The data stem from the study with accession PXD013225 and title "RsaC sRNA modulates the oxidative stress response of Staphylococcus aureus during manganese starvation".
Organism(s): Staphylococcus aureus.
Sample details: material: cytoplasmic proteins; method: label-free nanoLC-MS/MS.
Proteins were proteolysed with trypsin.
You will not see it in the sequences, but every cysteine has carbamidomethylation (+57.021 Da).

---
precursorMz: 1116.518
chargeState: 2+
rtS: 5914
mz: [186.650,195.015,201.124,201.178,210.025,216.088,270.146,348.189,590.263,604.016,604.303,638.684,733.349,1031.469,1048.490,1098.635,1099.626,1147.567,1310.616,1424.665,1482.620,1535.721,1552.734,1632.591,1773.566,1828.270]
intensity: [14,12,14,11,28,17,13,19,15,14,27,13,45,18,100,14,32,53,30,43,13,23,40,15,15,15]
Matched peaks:
mz,ion
201.124,b_2
270.146,b_3-H2O
348.189,y_3
604.303,y_5
733.349,y_6
1031.469,y_9-NH3
1048.490,y_9
1147.567,y_10
1310.616,y_11
1424.665,y_12
1535.721,y_13-NH3
1552.734,y_13
Match: SISYTQQNYVSEVEQQNSK (0.90)
Formula: C94H146N26O37